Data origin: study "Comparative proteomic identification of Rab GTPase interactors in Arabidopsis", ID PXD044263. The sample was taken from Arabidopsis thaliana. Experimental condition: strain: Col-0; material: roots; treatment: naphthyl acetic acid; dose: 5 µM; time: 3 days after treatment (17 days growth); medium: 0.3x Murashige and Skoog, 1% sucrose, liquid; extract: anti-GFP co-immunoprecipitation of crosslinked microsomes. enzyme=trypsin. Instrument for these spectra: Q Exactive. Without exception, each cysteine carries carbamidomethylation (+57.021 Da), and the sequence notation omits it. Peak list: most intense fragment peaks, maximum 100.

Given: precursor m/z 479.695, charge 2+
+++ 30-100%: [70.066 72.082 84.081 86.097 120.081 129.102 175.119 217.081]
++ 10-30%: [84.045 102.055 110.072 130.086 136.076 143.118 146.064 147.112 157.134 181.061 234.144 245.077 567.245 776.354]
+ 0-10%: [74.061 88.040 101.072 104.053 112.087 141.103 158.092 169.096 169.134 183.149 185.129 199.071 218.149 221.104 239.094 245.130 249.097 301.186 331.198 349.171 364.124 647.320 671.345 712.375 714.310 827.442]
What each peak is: 84.045 [immonium E-H2O], 84.081 [immonium K-NH3], 88.040 [a1], 102.055 [immonium E], 104.053 [immonium M], 120.081 [immonium F], 129.102 [y1-H2O], 130.086 [y1-NH3], 147.112 [y1], 217.081 [a2], 234.144 [y2], 245.077 [b2], 349.171 [y3], 567.245 [y5], 714.310 [y6]
Sequences that fit:
1) DEFSMDSK 99%
Chemical formula: C39H59N9O17S
Calculated monoisotopic mass: 957.3750 Da
Bond coverage: 5 of 7
Observed mass: 957.375 Da